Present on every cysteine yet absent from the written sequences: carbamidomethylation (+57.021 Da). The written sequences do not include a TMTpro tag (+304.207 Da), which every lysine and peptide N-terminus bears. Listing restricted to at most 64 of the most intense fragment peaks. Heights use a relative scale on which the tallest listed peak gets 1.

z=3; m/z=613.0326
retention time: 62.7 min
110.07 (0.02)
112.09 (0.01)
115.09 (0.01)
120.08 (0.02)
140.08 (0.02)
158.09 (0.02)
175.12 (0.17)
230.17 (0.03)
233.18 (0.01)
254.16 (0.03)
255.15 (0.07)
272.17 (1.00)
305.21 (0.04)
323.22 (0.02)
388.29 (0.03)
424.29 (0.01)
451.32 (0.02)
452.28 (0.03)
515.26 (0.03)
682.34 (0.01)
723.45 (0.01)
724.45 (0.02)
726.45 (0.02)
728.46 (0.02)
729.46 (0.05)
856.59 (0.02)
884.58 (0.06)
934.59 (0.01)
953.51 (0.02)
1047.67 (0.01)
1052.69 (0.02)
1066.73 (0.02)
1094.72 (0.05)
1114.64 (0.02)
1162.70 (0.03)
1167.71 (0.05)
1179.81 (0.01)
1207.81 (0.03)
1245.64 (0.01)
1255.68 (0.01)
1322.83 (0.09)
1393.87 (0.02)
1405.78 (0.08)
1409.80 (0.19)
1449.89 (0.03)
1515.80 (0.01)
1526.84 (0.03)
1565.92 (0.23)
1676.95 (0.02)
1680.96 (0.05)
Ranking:
1. FKPLLDAGDPR, probability 0.99
Mods: only the fixed ones; Calculated monoisotopic mass: 1836.0755 Da; Bond coverage: 8 of 10; Taxon: Rattus norvegicus; Order not fixed by the main ion series: P3-L4, G8-D9
Interpreted peaks: y1 175.12 | y2 272.17 | y5 515.26 | y9 953.51 | b1 452.28 | b2 884.58 | b4 1094.72 | b5 1207.81 | b6 1322.83 | b7 1393.87 | b9 1565.92 | y1-NH3 158.09 | y2-H2O 254.16 | y2-NH3 255.15 | a1 424.29 | a2 856.59 | a4 1066.73 | a5 1179.81 | immonium R-NH3 112.09 | immonium F 120.08 | intact tag 305.21

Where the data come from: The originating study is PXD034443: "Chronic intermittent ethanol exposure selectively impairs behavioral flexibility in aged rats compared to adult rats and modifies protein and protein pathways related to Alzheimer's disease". Species: Rattus norvegicus. Sample conditions: material: hippocampus; time: young adult (8 weeks old at start); tmt mix: ethanol gavage and water gavage rats; fraction: 16. Digestion: trypsin. The mass spectrometer used for acquisition was Q Exactive HF.